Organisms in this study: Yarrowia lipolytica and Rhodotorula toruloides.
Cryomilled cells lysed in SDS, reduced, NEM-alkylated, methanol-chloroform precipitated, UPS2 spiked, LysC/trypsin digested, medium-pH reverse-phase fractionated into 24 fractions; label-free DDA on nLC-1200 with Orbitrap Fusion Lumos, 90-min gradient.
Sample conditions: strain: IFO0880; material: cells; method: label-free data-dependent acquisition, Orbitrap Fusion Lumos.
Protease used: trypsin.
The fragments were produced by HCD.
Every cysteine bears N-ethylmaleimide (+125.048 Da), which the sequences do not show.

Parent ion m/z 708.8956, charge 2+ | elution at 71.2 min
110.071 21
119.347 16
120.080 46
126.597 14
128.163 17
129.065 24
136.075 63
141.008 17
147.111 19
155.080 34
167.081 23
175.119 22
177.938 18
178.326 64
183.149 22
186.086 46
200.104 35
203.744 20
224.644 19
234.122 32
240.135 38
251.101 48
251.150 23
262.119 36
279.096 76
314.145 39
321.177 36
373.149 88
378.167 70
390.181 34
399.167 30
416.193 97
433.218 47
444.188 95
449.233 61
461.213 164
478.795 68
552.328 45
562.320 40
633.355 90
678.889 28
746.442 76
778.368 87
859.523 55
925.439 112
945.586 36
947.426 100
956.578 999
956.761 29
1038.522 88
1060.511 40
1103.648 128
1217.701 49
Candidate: GAANFPLIAIQSSK (confident)
Mods: none; Monoisotopic mass: 1415.7773 Da; Precursor error: -0.4 ppm; Bonds covered: 11 of 13; Observed mass: 1415.777 Da; Stretches of unproven order: G1-A2
Assigned peaks:
Imm-F 120.080
b2 129.065
y1 147.111
int AN 186.086
b3 200.104
int NF-CO 234.122
int NF 262.119
b4 314.145
y3 321.177
a5 433.218
b5-NH3 444.188
y4 449.233
b5 461.213
y9++ 478.795
y10++ 552.328
y5 562.320
y6 633.355
y7 746.442
y8 859.523
y9 956.578
y10 1103.648
y11 1217.701